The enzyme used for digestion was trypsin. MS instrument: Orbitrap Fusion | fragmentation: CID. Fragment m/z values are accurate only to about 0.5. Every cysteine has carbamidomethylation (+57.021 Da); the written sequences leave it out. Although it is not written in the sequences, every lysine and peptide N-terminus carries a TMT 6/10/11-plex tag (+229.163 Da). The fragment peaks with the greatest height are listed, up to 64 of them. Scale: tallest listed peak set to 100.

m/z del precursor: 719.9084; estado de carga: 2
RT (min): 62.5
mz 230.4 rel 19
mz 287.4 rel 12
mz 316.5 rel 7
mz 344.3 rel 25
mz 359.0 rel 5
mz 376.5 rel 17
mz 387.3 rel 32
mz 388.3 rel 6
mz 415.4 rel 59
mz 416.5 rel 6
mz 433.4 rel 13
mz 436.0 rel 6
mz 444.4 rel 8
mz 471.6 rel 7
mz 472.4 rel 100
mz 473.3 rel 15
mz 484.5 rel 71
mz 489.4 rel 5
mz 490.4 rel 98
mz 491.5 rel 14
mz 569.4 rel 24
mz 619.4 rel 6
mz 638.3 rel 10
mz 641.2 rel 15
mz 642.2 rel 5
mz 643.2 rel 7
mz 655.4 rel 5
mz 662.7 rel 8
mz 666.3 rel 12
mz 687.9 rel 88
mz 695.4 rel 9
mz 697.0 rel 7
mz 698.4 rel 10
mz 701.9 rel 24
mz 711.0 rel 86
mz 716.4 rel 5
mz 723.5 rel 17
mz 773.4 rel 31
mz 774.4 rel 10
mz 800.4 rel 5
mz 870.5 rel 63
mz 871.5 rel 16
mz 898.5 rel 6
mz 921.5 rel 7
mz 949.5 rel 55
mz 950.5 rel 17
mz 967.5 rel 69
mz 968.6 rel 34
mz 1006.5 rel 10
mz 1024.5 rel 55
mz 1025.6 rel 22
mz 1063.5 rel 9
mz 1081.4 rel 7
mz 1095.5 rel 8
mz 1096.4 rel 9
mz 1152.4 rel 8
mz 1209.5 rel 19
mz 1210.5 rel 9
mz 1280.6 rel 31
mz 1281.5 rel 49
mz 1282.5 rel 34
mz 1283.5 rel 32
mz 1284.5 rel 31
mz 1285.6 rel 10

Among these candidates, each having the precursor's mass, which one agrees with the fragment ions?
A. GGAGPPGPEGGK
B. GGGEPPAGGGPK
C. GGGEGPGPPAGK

Option A. The b and y ions that match come to 24 for A, 7 for B and 9 for C.

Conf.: high, 99%
Marked peaks: b1 287.4, a2 316.5, b2 344.3, y1 376.5, a3 387.3, b3 or y2-H2O 415.4, y2 433.4, y7^2 436.0, a4 444.4, b4 472.4, b4 isotope 473.3, y8^2 484.5, y3 490.4, y3 isotope 491.5, b5 569.4, y4 619.4, b6 666.3, a7 695.4, y5-H2O 698.4, precursor-H2O^2 711.0, y5 716.4, b7 723.5, y6 773.4, y6 isotope 774.4, y7 870.5, y7 isotope 871.5, a9 921.5, b9 949.5, b9 isotope 950.5, y8 967.5, y8 isotope 968.6, b10 1006.5, y9 1024.5, y9 isotope 1025.6, b11 1063.5, y10 1095.5, y11 1152.4